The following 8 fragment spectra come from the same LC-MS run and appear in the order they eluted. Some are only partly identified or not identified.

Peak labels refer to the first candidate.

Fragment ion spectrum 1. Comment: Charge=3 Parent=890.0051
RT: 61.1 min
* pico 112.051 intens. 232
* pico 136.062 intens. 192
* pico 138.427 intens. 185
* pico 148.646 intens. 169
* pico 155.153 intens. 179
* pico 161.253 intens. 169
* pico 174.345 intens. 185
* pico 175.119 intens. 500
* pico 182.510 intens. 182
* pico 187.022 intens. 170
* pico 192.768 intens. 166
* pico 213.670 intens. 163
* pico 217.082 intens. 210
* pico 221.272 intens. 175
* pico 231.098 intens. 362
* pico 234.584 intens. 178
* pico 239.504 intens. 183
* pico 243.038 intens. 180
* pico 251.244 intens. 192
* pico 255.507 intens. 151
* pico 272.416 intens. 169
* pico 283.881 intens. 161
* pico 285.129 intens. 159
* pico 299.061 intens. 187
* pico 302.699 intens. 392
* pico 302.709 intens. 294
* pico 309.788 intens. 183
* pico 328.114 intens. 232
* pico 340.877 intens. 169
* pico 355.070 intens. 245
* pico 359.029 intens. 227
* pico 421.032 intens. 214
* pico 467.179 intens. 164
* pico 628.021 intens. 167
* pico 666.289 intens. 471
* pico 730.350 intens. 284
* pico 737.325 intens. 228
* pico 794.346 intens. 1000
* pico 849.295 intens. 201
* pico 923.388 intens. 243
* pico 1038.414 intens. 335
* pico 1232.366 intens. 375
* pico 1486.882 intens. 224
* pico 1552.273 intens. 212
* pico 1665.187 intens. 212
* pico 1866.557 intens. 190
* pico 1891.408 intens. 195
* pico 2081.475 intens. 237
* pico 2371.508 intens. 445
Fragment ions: {"y1 +R": 175.119, "y5": 666.289, "y6 +A": 737.325, "y7 +G": 794.346, "y8 +E": 923.388, "y9 +D": 1038.414, "y7-CH4SO": 730.350}
First choice: LSSNC[Carbamidomethyl]SGVEGDVT[Phospho]DEDEGAEM[Oxidation]SQR
Estimated probability: 0.35
Runners-up: LS[Phospho]SNC[Carbamidomethyl]SGVEGDVTDEDEGAEM[Oxidation]SQR (prob. 0.20); LSS[Phospho]NC[Carbamidomethyl]SGVEGDVTDEDEGAEM[Oxidation]SQR (prob. 0.15); LSSNC[Carbamidomethyl]S[Phospho]GVEGDVTDEDEGAEM[Oxidation]SQR (prob. 0.15)
The doubt is over which residue is modified.

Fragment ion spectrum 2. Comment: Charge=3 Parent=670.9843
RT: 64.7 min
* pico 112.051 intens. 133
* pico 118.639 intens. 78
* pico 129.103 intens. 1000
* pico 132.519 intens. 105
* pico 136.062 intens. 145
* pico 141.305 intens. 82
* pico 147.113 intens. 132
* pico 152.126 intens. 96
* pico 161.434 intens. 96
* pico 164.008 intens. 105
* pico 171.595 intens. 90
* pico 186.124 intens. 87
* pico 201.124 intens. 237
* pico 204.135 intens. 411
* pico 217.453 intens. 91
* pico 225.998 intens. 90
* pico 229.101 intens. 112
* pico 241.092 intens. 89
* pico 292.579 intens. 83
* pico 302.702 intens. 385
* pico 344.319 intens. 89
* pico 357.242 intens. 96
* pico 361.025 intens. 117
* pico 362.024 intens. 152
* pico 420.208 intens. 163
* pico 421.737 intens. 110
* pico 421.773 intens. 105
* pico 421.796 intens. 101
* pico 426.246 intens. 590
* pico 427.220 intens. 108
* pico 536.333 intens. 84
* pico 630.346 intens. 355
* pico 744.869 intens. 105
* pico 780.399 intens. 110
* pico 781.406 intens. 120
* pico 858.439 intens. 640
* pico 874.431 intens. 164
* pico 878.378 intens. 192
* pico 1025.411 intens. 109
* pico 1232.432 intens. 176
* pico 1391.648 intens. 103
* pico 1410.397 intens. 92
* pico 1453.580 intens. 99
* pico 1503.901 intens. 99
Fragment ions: {"y1 +K": 147.113, "y2 +G": 204.135, "y4 +SE": 420.208, "y6 +PL": 630.346, "y8 +PM": 858.439, "b8": 878.378, "b9 +M[Oxidation]": 1025.411, "y1-H2O": 129.103, "y2-H2O": 186.124, "b4-H3PO4": 426.246, "b8-H3PO4": 780.399, "internal-PLSE": 427.220}
First choice: SRLS[Phospho]PAGEM[Oxidation]KPMPLSEGK
Estimated probability: 0.75
Runners-up: S[Phospho]RLSPAGEM[Oxidation]KPMPLSEGK (prob. 0.10)
The doubt is over which residue is modified.

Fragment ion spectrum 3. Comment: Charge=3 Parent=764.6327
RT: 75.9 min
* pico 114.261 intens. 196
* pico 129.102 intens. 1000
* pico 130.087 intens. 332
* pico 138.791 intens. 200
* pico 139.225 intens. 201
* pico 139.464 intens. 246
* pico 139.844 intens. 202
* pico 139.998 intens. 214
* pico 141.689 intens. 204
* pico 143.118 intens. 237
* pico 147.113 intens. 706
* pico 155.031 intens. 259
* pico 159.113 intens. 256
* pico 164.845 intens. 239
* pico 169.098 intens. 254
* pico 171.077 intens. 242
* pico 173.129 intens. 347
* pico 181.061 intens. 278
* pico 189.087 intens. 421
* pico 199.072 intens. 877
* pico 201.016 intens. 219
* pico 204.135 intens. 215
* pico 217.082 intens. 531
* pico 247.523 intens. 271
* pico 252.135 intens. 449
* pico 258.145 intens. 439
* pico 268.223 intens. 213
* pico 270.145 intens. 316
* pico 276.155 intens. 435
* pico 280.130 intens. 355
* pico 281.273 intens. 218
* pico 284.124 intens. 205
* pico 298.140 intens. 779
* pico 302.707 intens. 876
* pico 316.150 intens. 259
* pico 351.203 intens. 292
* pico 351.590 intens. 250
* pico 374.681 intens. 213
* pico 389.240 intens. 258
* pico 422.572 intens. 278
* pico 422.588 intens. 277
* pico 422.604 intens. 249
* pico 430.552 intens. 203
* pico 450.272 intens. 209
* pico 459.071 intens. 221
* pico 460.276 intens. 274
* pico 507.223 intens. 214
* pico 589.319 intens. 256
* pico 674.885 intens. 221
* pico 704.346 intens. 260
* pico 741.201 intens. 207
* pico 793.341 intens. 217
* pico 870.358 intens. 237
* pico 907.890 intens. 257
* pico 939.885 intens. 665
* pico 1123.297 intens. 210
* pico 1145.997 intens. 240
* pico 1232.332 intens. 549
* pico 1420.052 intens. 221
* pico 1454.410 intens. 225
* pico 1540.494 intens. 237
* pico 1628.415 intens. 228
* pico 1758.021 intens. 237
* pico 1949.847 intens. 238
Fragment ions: {"y1 +K": 147.113, "y2 +E": 276.155, "y3 +I": 389.240, "y4 +A": 460.276, "y5 +E": 589.319, "y6 +D": 704.346, "b2 +ES": 217.082, "b3 +V": 316.150, "y1-H2O": 129.102, "y1-NH3": 130.087, "y2-H2O": 258.145, "y17-H3PO4 2+": 939.885, "b2-H2O": 199.072, "b3-H2O": 298.140, "a2": 189.087}
First choice: ESVAS[Phospho]GDDRAEEDM[Oxidation]DEAIEK
Estimated probability: 0.90

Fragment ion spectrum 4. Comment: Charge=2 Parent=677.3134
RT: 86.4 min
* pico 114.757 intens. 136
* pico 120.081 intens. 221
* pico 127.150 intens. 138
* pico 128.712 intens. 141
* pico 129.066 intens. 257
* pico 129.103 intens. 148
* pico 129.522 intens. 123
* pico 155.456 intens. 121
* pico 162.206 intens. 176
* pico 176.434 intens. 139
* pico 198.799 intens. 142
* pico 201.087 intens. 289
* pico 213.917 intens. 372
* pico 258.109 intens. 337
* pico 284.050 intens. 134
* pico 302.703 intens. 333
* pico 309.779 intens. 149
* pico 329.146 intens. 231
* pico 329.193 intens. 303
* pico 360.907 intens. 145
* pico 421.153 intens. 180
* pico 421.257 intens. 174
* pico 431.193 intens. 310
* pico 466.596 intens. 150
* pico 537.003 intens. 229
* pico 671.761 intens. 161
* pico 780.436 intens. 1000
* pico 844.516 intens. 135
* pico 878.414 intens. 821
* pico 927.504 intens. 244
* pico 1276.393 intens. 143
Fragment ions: {"y3 +PGR": 329.193, "y8": 878.414, "b2 +GA": 129.066, "b3 +E": 258.109, "b4 +A": 329.146, "y8-H3PO4": 780.436, "y8-NH3 2+": 431.193, "y9-H3PO4": 927.504, "internal-AE": 201.087, "Imm-F": 120.081}
First choice: GAEAFPATLS[Phospho]PGR
Estimated probability: 0.80
Runners-up: GAEAFPAT[Phospho]LSPGR (prob. 0.10)
The doubt is over which residue is modified.

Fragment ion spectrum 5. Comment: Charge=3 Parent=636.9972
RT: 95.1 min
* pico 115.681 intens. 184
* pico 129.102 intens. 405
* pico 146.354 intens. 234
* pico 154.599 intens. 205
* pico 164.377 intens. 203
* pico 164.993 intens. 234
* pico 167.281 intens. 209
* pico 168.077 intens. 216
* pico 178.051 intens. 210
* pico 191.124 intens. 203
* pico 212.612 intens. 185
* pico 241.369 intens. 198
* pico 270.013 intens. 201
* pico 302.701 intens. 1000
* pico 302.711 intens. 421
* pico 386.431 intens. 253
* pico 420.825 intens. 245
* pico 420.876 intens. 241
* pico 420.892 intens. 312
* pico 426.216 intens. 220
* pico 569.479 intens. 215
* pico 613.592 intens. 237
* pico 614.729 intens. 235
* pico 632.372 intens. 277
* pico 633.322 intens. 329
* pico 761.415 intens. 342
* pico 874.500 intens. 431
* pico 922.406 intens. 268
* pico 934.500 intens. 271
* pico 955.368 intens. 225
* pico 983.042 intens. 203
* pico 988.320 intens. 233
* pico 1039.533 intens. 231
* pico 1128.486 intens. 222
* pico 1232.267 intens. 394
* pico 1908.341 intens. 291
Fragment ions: {"y5": 632.372, "y6 +E": 761.415, "y7 +L": 874.500, "b7": 922.406, "y1-H2O": 129.102}
First choice: KQS[Phospho]QQLELLESELRK
Estimated probability: 0.90

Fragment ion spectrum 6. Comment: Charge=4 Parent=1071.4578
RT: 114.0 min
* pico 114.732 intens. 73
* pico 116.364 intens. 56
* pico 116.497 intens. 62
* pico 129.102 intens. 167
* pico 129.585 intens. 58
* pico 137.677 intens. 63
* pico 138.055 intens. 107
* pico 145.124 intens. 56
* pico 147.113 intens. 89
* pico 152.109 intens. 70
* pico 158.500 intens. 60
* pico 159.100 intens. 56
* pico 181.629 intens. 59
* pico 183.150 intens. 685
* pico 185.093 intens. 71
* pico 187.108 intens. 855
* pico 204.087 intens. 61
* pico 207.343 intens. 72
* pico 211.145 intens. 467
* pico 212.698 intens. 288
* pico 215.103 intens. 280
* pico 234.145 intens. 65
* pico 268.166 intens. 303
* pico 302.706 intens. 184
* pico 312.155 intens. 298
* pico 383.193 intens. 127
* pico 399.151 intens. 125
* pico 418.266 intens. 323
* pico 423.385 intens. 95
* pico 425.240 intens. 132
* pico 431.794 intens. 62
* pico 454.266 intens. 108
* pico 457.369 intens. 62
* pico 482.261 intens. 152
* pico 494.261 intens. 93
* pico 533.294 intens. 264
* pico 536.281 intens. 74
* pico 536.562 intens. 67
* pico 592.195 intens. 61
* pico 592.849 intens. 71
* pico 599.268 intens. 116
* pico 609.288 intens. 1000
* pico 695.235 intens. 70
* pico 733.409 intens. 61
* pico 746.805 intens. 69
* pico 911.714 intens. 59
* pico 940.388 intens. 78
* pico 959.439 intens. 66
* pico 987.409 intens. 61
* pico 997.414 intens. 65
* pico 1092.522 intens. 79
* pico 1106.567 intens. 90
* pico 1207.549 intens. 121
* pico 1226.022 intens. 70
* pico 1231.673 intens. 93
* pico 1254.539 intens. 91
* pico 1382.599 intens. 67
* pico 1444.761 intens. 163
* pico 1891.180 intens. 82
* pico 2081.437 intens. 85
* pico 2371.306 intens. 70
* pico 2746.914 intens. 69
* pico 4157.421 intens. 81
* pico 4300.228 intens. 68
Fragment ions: {"y1 +K": 147.113, "y4 +GTI": 418.266, "y5 +D": 533.294, "y7 +SL": 733.409, "y11": 1106.567, "y14 +PLQ": 1444.761, "b2 +DV": 215.103, "b3 +P": 312.155, "b4 +L": 425.240, "b5 +G": 482.261, "y1-H2O": 129.102, "y25-H3PO4 2+": 1382.599, "a2": 187.108, "a5": 454.266, "internal-PLG": 268.166, "internal-GPED": 399.151, "internal-PLGPE": 494.261, "internal-PKEED": 599.268, "internal-PLGPED": 609.288}
First choice: DVPLGPEDPKEEDGS[Phospho]FDYS[Phospho]DEDNKPLQGSQTSLDGTIK
Estimated probability: 0.55
Runners-up: DVPLGPEDPKEEDGS[Phospho]FDY[Phospho]SDEDNKPLQGSQTSLDGTIK (prob. 0.15); DVPLGPEDPKEEDGSFDY[Phospho]S[Phospho]DEDNKPLQGSQTSLDGTIK (prob. 0.15)
The doubt is over which residue is modified.

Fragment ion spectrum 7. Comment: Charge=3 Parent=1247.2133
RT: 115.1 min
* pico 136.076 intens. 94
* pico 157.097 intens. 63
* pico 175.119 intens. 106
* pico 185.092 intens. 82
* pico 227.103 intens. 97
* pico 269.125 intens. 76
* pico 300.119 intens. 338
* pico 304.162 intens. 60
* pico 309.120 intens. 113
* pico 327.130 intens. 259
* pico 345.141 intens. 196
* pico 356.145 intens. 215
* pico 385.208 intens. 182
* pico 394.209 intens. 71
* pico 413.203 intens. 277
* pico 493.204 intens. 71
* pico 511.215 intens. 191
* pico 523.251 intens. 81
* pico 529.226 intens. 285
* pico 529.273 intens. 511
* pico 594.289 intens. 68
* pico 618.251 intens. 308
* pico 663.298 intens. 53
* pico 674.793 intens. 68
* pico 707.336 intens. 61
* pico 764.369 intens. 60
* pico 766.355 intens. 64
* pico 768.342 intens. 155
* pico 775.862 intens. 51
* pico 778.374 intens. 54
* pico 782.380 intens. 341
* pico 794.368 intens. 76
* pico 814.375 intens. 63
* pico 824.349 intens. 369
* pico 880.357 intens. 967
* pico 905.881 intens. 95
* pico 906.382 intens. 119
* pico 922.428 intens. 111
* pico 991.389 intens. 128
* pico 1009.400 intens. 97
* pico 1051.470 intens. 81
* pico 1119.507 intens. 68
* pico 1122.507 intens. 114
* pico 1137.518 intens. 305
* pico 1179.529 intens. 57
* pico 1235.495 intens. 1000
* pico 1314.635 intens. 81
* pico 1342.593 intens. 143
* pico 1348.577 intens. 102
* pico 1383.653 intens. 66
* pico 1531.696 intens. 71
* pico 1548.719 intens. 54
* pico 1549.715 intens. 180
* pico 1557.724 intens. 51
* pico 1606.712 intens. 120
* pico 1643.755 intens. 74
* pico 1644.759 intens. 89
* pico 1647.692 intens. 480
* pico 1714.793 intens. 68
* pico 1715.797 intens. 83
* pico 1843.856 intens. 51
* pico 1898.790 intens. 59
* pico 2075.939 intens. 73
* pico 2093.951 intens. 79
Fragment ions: {"y1 +R": 175.119, "y2 +E": 304.162, "y4 +PQ": 529.273, "y7 +PSS[Phospho]": 880.357, "y8 +E": 1009.400, "y10 +PE": 1235.495, "y10 2+": 618.251, "y11 +L": 1348.577, "y11 2+": 674.793, "y14 +PSD": 1647.692, "y14 2+": 824.349, "y15 2+ +Y": 905.881, "b3 +ESQ": 345.141, "b5 +PS": 529.226, "b8 +PPA": 794.368, "b9 +Q": 922.428, "b10 +E": 1051.470, "b11 +A": 1122.507, "b12 +G": 1179.529, "b13 +Y": 1342.593, "b16 +STL": 1643.755, "b17 +A": 1714.793, "y7-H3PO4": 782.380, "y8-H2O": 991.389, "y10-H3PO4": 1137.518, "y14-H3PO4": 1549.715, "b3-H2O": 327.130, "b5-H2O": 511.215, "internal-PS-CO": 157.097, "internal-PS": 185.092, "internal-PE": 227.103, "internal-PSD": 300.119, "internal-PEE": 356.145, "internal-PPAQ": 394.209, "internal-PSDL": 413.203, "internal-PPAQE": 523.251, "internal-PPAQEA": 594.289, "Imm-Y": 136.076, "y15 2+ isotope": 906.382, "b16 isotope": 1644.759, "b17 isotope": 1715.797}
First choice: ESQPSPPAQEAGYSTLAQSYPSDLPEEPSS[Phospho]PQER
Estimated probability: 0.85
Runners-up: ESQPSPPAQEAGYSTLAQSYPSDLPEEPS[Phospho]SPQER (prob. 0.15)
The doubt is over which residue is modified.

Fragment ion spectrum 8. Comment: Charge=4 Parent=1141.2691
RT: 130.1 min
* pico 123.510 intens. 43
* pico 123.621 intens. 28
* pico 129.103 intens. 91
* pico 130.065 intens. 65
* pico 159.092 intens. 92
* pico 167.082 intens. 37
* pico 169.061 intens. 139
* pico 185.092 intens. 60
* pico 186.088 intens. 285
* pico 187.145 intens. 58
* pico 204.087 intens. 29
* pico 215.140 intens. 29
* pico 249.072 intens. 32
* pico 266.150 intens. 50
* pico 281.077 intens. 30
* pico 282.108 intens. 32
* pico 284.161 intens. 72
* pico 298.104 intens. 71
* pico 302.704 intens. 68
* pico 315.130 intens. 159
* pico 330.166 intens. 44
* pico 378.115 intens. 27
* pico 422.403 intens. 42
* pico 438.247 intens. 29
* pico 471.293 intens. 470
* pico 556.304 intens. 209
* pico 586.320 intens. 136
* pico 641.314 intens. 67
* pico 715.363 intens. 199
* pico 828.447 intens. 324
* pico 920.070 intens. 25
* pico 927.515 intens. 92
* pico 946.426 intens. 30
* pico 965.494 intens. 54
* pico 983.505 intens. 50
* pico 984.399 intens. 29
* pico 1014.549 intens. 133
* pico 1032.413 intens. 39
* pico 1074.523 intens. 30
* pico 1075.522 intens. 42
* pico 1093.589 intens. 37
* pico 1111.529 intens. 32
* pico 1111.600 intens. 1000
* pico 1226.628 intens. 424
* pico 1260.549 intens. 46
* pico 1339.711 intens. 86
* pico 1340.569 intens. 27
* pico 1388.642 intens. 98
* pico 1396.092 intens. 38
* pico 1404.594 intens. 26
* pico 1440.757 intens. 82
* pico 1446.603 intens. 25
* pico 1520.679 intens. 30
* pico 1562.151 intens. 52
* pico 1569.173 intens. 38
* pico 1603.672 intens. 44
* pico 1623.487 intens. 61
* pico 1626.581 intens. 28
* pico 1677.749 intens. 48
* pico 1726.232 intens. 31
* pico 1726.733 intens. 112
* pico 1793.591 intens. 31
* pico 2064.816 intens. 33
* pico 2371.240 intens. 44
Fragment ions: {"y4": 471.293, "y5 +D": 586.320, "y6 +E": 715.363, "y7 +L": 828.447, "y8 +V": 927.515, "y9 +S": 1014.549, "y10 +P": 1111.600, "y10 2+": 556.304, "y11 +D": 1226.628, "y12 +L": 1339.711, "y13 +T": 1440.757, "b2 +GQ": 186.088, "b3 +E": 315.130, "b9": 984.399, "b11 +YL": 1260.549, "b12 +K": 1388.642, "b20 2+": 1111.529, "b30 2+": 1726.232, "y1-H2O": 129.103, "y10-H2O": 1093.589, "b2-NH3": 169.061, "b3-NH3": 298.104, "b28-NH3 2+": 1603.672, "internal-PS-H2O": 167.082, "internal-PS": 185.092, "internal-TL-CO": 187.145, "internal-TL": 215.140, "internal-PSV-H2O": 266.150, "internal-PSV": 284.161, "internal-TLD": 330.166, "internal-PPSR": 438.247, "internal-PSVLED": 641.314, "Imm-W": 159.092, "b30 2+ isotope": 1726.733}
First choice: GQEPNDTNQYLKPPSRPSPDSSES[Phospho]DWETLDPSVLEDPNLK
Estimated probability: 0.25
Runners-up: GQEPNDTNQYLKPPSRPSPDS[Phospho]SESDWETLDPSVLEDPNLK (prob. 0.20); GQEPNDTNQYLKPPSRPSPDSS[Phospho]ESDWETLDPSVLEDPNLK (prob. 0.20); GQEPNDTNQYLKPPSRPS[Phospho]PDSSESDWETLDPSVLEDPNLK (prob. 0.20); other (prob. 0.15)
The doubt is over which residue is modified.

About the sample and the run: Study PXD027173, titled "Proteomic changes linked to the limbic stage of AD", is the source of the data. Source species: Homo sapiens. Experimental condition: material: brain tissue, CA1 field of hippocampus; clinical group: Alzheimer's disease (Braak stage III-IV); extract: Fe(III)-IMAC phosphopeptide enrichment. Digestion: trypsin. The spectra come from Q Exactive HF, and fragmentation was by HCD.